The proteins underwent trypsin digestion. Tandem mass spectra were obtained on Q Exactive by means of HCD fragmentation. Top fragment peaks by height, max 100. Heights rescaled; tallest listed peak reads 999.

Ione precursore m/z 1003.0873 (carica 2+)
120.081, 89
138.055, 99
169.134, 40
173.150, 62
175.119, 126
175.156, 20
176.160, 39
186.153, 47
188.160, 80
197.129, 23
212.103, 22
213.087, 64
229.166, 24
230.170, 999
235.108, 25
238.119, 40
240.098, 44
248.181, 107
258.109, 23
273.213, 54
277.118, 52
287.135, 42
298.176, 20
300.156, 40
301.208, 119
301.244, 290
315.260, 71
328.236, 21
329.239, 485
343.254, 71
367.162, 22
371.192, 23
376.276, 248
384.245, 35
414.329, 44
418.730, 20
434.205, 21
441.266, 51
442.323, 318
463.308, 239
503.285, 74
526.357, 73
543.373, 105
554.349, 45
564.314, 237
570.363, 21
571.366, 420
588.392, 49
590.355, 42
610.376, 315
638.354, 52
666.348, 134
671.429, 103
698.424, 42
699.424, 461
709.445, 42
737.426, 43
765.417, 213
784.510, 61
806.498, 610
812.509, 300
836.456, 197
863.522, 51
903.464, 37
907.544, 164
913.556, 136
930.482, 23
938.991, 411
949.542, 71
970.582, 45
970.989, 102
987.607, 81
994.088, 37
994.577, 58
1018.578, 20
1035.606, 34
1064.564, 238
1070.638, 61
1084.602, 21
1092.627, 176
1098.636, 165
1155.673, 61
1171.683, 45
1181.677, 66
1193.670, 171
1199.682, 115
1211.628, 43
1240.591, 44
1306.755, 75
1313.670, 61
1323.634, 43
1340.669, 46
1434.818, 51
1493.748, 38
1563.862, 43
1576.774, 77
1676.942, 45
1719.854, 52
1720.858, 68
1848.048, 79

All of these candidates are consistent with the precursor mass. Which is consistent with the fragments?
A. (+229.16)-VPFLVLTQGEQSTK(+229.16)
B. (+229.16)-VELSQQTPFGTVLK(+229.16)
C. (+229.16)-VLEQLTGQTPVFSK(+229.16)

(+229.16)-VLEQLTGQTPVFSK(+229.16), option C.

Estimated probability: 99%
Fragment ions: 230.170 whole tag | 806.498 y5 | 329.239 b1 | 699.424 b4 | 571.366 b3 | 442.323 b2 | 610.376 y3 | 812.509 b5 | 301.244 a1 | 376.276 y1 | 463.308 y2 | 1092.627 y8 | 1193.670 y9 | 1098.636 b8 | 907.544 y6 | 913.556 b6 | 1199.682 b9 | 543.373 a3 | 671.429 a4 | 120.081 Imm-F | 1306.755 y10 | 1181.677 b9-H2O | 784.510 a5 | 1070.638 a8 | 994.577 precursor-NH3(2+) | 1434.818 y11 | 1676.942 y13 | 970.582 b7 | 1171.683 a9 | 414.329 a2 | 240.098 internal EQ-H2O | 1563.862 y12 | 709.445 y4 | 287.135 internal TGQ | 169.134 internal PV-CO | 994.088 precursor-H2O(2+) | 1035.606 y7 | 235.108 internal FS | 197.129 internal PV | 371.192 internal LEQ | 258.109 internal EQ | 298.176 internal TPV | 1018.578 y7-NH3